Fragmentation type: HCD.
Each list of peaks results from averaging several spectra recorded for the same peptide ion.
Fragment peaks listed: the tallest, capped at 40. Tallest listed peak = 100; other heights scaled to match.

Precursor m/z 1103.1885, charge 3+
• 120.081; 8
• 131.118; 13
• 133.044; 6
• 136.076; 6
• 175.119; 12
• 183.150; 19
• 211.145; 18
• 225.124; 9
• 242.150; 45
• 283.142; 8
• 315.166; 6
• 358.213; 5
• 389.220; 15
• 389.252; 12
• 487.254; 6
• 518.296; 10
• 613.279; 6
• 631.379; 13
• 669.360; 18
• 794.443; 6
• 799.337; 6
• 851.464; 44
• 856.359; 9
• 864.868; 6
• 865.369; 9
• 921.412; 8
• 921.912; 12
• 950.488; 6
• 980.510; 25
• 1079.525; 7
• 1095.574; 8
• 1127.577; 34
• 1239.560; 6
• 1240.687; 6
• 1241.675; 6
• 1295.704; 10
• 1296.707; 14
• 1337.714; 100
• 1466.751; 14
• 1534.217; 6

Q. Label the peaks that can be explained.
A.
120.081  imm F
133.044  imm C(cam)
136.076  imm Y
175.119  y1
183.150  PL-CO internal
211.145  PL internal
225.124  b2-NH3
242.150  b2
315.166  SNL internal
358.213  PLF internal
389.220  b3
389.252  y3
487.254  EPLF internal
518.296  y4
631.379  y5
669.360  y11 2+
794.443  y6
799.337  b12-NH3 2+
851.464  y7
856.359  b13-NH3 2+
864.868  b13 2+
865.369  b13 2+ iso1
921.412  b14 2+
921.912  b14 2+ iso1
950.488  b7
980.510  y8
1079.525  b8
1127.577  y9
1239.560  b9
1337.714  y11
1466.751  y12

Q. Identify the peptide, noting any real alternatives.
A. LQFYQNREC(+57.02)C(+57.02)QSNLEPLFEGYIETLR
Confidence: very high

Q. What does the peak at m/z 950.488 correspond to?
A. Ion b7 is the peak at m/z 950.488: the first 7 residues (LQFYQNR), charge 1+.

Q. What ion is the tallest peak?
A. The peak at m/z 1337.714 belongs to y11, i.e. the last 11 residues (PLFEGYIETLR), charge 1+.

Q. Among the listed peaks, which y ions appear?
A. y1, y3, y4, y5, y6, y7, y8, y9, y11 and y12.